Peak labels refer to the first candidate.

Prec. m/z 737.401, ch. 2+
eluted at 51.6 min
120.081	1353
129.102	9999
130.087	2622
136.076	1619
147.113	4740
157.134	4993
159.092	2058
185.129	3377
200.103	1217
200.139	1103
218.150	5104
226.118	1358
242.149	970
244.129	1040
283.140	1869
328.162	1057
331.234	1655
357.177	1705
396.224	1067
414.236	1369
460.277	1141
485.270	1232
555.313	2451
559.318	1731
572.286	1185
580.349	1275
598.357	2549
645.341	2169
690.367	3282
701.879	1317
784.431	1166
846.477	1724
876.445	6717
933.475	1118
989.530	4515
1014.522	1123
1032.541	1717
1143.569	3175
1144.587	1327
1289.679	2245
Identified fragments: {"129.102": "y1-H2O+", "130.087": "y1-NH3+", "147.113": "y1+", "157.134": "a2+", "159.092": "Imm-W", "185.129": "b2+", "200.139": "y2-H2O+", "218.150": "y2+", "242.149": "b3+", "244.129": "internal-DK", "331.234": "y3+", "357.177": "b4+", "414.236": "internal-LGDK", "460.277": "y4+", "485.270": "b5+", "559.318": "y9++", "572.286": "b10++", "580.349": "b6-H2O+", "598.357": "b6+", "645.341": "y11++", "690.367": "y6+", "701.879": "y12++", "784.431": "b7+", "876.445": "y7+", "989.530": "y8+", "1014.522": "b9+", "1143.569": "b10+", "1289.679": "y11+"}
Candidates:
#1 ALGDKLWTEEIAK, likely, 70%
#2 ALGDKLWTEELAK, long shot, 25%
Observed mass: 1472.787 Da

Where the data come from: Sample: Maribacter sp. MAR_2009_72. The study asks how particle-associated Maribacter strains degrade laminarin without a canonical polysaccharide utilization locus. Maribacter sp. MAR_2009_72 was grown on limiting casamino acids alone or with added laminarin, glucose or galactose, in triplicate cultures, and whole-cell proteomes were compared. Protein cleavage by trypsin. Instrument: Q Exactive HF (fragmentation by HCD).